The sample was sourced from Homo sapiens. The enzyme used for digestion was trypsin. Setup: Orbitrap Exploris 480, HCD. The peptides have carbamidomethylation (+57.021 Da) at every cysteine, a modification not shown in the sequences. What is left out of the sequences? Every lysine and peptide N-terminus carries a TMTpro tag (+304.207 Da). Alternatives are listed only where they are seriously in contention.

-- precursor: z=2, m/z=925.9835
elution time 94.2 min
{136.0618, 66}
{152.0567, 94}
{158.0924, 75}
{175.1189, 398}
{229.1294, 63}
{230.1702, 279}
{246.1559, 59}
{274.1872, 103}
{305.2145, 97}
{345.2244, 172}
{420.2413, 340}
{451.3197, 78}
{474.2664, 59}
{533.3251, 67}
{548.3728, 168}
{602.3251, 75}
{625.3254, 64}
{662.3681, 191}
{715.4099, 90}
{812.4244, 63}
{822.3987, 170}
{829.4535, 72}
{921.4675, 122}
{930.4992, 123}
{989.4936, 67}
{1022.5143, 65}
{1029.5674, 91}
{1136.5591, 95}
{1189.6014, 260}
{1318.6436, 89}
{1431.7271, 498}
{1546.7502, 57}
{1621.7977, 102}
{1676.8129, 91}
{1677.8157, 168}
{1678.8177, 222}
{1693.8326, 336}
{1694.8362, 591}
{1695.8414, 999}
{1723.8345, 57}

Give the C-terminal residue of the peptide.
R, that is, arginine.

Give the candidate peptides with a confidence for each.
DLECVTNLQEVAR
P(correct): 99%

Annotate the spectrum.
y1: 175.1189
y2: 246.1559
y3: 345.2244
y4: 474.2664
y5: 602.3251
y6: 715.4099
y7: 829.4535
y8: 930.4992
y9: 1029.5674
y10: 1189.6014
y11: 1318.6436
y12: 1431.7271
b1: 420.2413
b2: 533.3251
b3: 662.3681
b4: 822.3987
b5: 921.4675
b6: 1022.5143
b7: 1136.5591
y1-NH3: 158.0924
y2-NH3: 229.1294
y7-NH3: 812.4244
whole tag: 305.2145

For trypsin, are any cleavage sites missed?
No, none.

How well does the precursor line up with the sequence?
By calculation the m/z is 925.9837, which means an error of -0.2 ppm.

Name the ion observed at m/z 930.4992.
m/z 930.4992 is assigned as y8, that is, the last 8 residues (TNLQEVAR), charge 1+.

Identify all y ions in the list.
y1, y2, y3, y4, y5, y6, y7, y8, y9, y10, y11 and y12.